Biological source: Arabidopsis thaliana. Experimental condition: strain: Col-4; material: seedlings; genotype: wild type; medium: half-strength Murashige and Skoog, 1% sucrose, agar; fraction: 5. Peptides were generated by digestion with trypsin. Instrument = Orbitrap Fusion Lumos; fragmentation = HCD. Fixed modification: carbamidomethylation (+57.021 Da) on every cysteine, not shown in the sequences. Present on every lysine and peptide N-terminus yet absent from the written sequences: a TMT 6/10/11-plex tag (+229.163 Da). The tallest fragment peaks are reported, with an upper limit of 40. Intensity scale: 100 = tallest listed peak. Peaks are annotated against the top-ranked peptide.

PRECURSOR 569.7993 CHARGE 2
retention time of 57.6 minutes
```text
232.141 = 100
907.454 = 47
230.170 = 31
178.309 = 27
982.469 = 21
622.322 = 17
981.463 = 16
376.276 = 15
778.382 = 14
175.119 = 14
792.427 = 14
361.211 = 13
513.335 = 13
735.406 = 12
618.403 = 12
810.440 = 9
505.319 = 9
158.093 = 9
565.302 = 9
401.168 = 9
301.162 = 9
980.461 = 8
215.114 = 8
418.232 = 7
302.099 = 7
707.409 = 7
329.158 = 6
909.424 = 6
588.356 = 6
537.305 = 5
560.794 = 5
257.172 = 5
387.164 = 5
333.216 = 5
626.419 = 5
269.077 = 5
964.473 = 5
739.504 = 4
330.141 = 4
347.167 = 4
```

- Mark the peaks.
  y1 (175.119), y2 (232.141), y3 (347.167), y8 (778.382), b1 (361.211), b2 (418.232), b3 (565.302), b4 (622.322), b5 (735.406), b6 (792.427), b7 (907.454), b8 (964.473), y1-NH3 (158.093), y2-NH3 (215.114), y3-H2O (329.158), y3-NH3 (330.141), y4-NH3 (387.164), a1 (333.216), a3 (537.305), a5 (707.409), p-H2O 2+ (560.794), tag ion (230.170)

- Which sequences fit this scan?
  MGFGLGN[Deamidated]GR
Reliability: 0.99

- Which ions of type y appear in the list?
  y1, y2, y3 and y8.

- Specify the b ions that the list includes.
  b1, b2, b3, b4, b5, b6, b7 and b8.

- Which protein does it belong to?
  Eukaryotic translation initiation factor 4B3 (EIF4B3, Q9SZP8), residues 362 to 370 (shared; other genes: 1).

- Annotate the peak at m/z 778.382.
  Peak m/z 778.382 -> y8: the last 8 residues (GFGLGNGR), charge 1+.